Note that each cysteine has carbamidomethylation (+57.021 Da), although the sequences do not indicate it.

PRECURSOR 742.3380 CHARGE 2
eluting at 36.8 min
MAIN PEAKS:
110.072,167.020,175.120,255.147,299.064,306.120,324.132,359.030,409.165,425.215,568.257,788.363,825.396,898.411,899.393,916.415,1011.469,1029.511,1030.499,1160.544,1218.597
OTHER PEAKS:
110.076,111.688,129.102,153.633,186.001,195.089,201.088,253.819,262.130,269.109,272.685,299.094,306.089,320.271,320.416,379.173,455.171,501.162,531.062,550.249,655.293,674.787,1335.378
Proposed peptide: EGHMLQTFDYSR
Assignment confidence: near certain
Molecular formula: C64H94N18O21S
Monoisotopic mass: 1482.6562 Da
Bond coverage: 6 of 11
Observed mass: 1482.661 Da
Residues the ladder does not order: E1-H3, T7-D9, Y10-S11
Explained peaks:
m/z 175.120: y1
m/z 425.215: y3
m/z 788.363: y6
m/z 916.415: y7
m/z 1029.511: y8
m/z 1160.544: y9
m/z 324.132: b3
m/z 455.171: b4
m/z 568.257: b5
m/z 898.411: y7-H2O
m/z 899.393: y7-NH3
m/z 306.120: b3-H2O
m/z 550.249: b5-H2O
m/z 195.089: int GH
m/z 269.109: int HM
m/z 110.072: immonium H

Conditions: This sample is of Homo sapiens origin. The sample was digested using trypsin. Method used for fragmentation: HCD.